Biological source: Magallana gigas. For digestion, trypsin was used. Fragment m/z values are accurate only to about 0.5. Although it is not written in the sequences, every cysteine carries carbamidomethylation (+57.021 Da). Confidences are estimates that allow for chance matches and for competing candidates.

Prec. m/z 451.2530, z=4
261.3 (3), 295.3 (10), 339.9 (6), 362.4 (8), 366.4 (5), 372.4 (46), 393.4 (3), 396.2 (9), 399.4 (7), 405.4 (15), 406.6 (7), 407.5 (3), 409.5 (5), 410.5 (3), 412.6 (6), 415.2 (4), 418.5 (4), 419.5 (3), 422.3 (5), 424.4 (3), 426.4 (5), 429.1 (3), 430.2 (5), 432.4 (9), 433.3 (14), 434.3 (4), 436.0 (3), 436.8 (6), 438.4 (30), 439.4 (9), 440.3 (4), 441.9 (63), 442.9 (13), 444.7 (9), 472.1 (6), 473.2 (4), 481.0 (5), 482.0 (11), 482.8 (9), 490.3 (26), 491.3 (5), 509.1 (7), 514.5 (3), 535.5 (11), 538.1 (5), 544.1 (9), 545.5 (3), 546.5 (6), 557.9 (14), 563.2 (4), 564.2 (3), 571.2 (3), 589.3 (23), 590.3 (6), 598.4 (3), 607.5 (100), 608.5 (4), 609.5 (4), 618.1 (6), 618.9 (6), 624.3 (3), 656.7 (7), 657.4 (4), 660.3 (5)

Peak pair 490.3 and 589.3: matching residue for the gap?
The gap comes to 99.0. The residue that fits is valine (V), residue mass 99.1.

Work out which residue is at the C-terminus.
It is lysine (K).

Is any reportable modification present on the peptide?
No, nothing to report.

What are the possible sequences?
ATGQTHKPVPPVVQTNK
Posterior probability: 99%
Competing matches: none close

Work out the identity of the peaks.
{"490.3": "y4", "589.3": "y5", "295.3": "y5++", "441.9": "y8++", "544.1": "y15+++", "557.9": "b11++", "372.4": "b11+++", "607.5": "b12++", "405.4": "b12+++", "438.4": "b13+++", "590.3": "y5 iso1"}

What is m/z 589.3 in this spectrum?
m/z 589.3 represents y5, namely the last 5 residues (VQTNK), charge 1+.

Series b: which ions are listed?
b11, b12 and b13.